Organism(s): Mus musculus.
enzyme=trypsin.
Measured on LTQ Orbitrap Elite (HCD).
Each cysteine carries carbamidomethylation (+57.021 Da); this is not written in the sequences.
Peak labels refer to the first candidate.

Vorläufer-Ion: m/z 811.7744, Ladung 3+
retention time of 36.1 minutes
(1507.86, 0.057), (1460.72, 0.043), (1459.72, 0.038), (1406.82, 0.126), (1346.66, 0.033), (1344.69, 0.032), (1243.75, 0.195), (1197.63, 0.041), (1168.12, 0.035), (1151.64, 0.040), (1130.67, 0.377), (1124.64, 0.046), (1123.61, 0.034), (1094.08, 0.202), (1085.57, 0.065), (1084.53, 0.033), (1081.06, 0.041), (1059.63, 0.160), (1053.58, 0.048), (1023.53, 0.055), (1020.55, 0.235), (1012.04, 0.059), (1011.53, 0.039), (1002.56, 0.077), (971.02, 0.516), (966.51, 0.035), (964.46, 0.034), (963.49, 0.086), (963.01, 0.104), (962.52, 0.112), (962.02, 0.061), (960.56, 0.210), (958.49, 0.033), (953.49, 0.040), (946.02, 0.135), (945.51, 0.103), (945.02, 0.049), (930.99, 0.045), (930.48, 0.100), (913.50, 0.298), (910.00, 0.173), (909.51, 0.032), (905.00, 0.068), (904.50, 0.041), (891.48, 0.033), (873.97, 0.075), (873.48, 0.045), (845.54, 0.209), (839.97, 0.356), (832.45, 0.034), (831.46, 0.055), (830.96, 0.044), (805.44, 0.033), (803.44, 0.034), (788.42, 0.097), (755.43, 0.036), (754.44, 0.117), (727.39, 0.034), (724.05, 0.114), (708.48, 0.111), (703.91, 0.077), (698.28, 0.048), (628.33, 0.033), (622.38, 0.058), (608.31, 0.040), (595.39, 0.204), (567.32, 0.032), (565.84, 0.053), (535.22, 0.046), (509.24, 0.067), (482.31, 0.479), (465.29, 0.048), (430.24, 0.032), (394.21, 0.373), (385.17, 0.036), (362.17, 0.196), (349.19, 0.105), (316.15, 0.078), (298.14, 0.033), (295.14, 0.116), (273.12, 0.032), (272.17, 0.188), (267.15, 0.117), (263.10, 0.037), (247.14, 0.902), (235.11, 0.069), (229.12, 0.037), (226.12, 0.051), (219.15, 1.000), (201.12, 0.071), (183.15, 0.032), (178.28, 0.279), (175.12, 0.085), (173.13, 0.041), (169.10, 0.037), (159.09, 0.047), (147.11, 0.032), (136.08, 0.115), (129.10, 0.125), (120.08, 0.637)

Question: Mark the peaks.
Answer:
ion	m/z
y1 +R	175.12
y2 +P	272.17
y4 +PI	482.31
y5 +L	595.39
y6 +L	708.48
y7 +H	845.54
y8 +D	960.56
y9 +V	1059.63
y10 +A	1130.67
y10^2	565.84
y11 +I	1243.75
y11^2	622.38
y12 +Y	1406.82
y12^2	703.91
y13 +T	1507.86
y13^2	754.44
y15^2 +GN	839.97
y16^2 +F	913.50
y17^2 +D	971.02
y18^2 +V	1020.55
y19^2 +F	1094.08
b2 +VF	247.14
b3 +F	394.21
b5 +VD	608.31
y4-NH3	465.29
y15-H2O^2	830.96
y15-NH3^2	831.46
y16-H2O^2	904.50
y16-NH3^2	905.00
y17-H2O^2	962.02
y18-NH3^2	1012.04
y19-NH3^2	1085.57
a2	219.15
internal DF-CO	235.11
internal DF	263.10
internal FF-CO	267.15
internal GNT	273.12
internal FF	295.14
internal FVD	362.17
internal FFVD	509.24
Imm-F	120.08
Imm-Y	136.08
y17-H2O^2 iso1	962.52

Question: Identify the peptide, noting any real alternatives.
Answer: VFFVDFGNTYIAVDHLLPIPR
Estimated confidence: 0.90
Could also be: n/a